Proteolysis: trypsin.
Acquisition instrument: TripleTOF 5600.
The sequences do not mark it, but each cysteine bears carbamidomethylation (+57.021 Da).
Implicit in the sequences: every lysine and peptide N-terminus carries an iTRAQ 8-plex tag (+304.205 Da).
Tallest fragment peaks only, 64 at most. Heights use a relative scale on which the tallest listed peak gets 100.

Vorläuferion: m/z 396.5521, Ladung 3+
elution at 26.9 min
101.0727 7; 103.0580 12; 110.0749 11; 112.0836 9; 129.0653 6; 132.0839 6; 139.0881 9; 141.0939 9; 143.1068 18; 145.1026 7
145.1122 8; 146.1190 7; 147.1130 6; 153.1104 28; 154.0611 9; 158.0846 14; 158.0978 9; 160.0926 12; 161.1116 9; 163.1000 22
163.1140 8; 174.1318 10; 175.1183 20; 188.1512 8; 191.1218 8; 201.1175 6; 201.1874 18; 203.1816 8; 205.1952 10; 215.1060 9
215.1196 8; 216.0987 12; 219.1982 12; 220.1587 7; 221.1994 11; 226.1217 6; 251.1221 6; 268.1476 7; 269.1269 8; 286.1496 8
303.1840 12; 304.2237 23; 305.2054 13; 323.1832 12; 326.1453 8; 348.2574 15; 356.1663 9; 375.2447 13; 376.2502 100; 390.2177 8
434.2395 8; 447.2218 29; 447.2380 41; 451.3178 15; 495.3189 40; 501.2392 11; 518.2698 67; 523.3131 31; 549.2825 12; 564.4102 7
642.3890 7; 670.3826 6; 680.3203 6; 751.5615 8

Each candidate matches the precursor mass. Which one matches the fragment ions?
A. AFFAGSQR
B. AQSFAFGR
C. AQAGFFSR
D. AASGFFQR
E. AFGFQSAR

Answer: A (AFFAGSQR). For the b and y ions, the match counts are 6 for A, 2 for B, 2 for C, 2 for D and 3 for E.

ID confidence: 99%
Marked peaks:
y1 175.1183
internal AGS 216.0987
y5-NH3^2 251.1221
y2-NH3 286.1496
a1 348.2574
b1 376.2502
y4 447.2380
a2 495.3189
y5-NH3 501.2392
y5 518.2698
b2 523.3131
a3 642.3890
b3 670.3826